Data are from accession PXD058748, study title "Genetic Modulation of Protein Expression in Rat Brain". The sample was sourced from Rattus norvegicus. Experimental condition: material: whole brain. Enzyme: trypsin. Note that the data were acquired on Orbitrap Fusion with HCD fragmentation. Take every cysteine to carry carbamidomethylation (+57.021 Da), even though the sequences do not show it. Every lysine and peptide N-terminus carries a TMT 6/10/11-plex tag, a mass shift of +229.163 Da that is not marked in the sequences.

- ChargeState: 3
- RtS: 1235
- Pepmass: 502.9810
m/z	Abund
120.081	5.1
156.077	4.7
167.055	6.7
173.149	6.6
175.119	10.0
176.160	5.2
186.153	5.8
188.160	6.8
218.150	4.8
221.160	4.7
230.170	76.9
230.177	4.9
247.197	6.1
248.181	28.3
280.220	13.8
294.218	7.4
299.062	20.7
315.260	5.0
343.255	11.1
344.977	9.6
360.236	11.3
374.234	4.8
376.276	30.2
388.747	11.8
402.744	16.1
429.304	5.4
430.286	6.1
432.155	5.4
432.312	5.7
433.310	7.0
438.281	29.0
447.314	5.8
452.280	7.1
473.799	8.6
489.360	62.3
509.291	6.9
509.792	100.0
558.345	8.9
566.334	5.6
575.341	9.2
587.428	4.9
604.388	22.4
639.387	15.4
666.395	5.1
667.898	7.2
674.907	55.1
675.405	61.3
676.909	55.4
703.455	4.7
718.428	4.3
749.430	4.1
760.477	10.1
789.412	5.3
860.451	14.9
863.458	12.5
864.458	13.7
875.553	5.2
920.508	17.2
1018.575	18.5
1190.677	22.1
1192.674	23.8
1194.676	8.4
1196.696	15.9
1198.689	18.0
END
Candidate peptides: {"KCGVDIK": "very strong"}
Molecular formula: C58[13C]12H122N13[15N]3O17S
Monoisotopic mass: 1505.9208 Da
Precursor mass error: +0.2 ppm
Bond coverage: 6 of 6
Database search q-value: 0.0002
Organism: Rattus norvegicus
Order not shown by the fragments: none
Ions assigned: intact tag at 230.17 | b1^2 at 294.22 | b2^2 at 374.23 | y1 at 376.28 | b3^2 at 402.74 | internal CGVD at 432.16 | b4^2 at 452.28 | y2 at 489.36 | b5^2 at 509.79 | b6^2 at 566.33 | b1 at 587.43 | y3 at 604.39 | y4 at 703.46 | y5 at 760.48 | y6 at 920.51 | b5 at 1018.58